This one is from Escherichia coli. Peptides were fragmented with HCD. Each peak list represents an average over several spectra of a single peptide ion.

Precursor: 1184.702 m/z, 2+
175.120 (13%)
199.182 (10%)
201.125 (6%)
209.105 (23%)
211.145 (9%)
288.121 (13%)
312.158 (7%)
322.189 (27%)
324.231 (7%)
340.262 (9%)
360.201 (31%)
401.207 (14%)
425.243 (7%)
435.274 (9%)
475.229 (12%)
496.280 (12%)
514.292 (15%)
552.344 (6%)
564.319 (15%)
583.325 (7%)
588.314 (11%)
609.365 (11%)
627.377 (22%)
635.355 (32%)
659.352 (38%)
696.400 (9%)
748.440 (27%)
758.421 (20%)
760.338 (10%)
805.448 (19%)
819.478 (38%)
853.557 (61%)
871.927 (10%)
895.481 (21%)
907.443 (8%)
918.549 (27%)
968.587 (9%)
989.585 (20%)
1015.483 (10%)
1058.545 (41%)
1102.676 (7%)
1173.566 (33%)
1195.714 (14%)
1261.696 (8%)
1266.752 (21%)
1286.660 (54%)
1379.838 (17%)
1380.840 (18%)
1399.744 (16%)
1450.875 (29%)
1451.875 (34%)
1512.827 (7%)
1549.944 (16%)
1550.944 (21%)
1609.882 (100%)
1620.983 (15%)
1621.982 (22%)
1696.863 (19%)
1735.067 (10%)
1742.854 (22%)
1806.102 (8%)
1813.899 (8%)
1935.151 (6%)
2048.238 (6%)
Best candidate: AHILEALAVALANIDPIIELIR (confidence 99%)
Mods: none; Elemental formula: C109H186N28O30; Theoretical neutral mass: 2367.3890 Da; Explained intensity: 43%; Bonds covered: 14 of 21; Protein match: DNA gyrase subunit A (gyrA, P0AES4); Protein positions: 377-398; Organism: Escherichia coli; Stretches of unproven order: A1-H2, N13-I14, P16-I21
Matched peaks:
175.120 (13%) (y1)
199.182 (10%) (n/a)
201.125 (6%) (n/a)
209.105 (23%) (b2)
211.145 (9%) (n/a)
288.121 (13%) (n/a)
312.158 (7%) (n/a)
322.189 (27%) (b3)
324.231 (7%) (internal PII)
340.262 (9%) (n/a)
360.201 (31%) (n/a)
401.207 (14%) (n/a)
425.243 (7%) (n/a)
435.274 (9%) (b4)
475.229 (12%) (n/a)
496.280 (12%) (n/a)
514.292 (15%) (n/a)
552.344 (6%) (n/a)
564.319 (15%) (b5)
583.325 (7%) (n/a)
588.314 (11%) (n/a)
609.365 (11%) (n/a)
627.377 (22%) (n/a)
635.355 (32%) (b6)
659.352 (38%) (n/a)
696.400 (9%) (n/a)
748.440 (27%) (b7)
758.421 (20%) (n/a)
760.338 (10%) (n/a)
805.448 (19%) (n/a)
819.478 (38%) (b8)
853.557 (61%) (y7)
871.927 (10%) (n/a)
895.481 (21%) (n/a)
907.443 (8%) (n/a)
918.549 (27%) (b9)
968.587 (9%) (y8)
989.585 (20%) (b10)
1015.483 (10%) (n/a)
1058.545 (41%) (n/a)
1102.676 (7%) (b11)
1173.566 (33%) (n/a)
1195.714 (14%) (y10)
1261.696 (8%) (n/a)
1266.752 (21%) (y11)
1286.660 (54%) (n/a)
1379.838 (17%) (y12)
1380.840 (18%) (y12 isotope)
1399.744 (16%) (n/a)
1450.875 (29%) (y13)
1451.875 (34%) (y13 isotope)
1512.827 (7%) (n/a)
1549.944 (16%) (y14)
1550.944 (21%) (y14 isotope)
1609.882 (100%) (n/a)
1620.983 (15%) (y15)
1621.982 (22%) (y15 isotope)
1696.863 (19%) (n/a)
1735.067 (10%) (n/a)
1742.854 (22%) (n/a)
1806.102 (8%) (n/a)
1813.899 (8%) (n/a)
1935.151 (6%) (n/a)
2048.238 (6%) (n/a)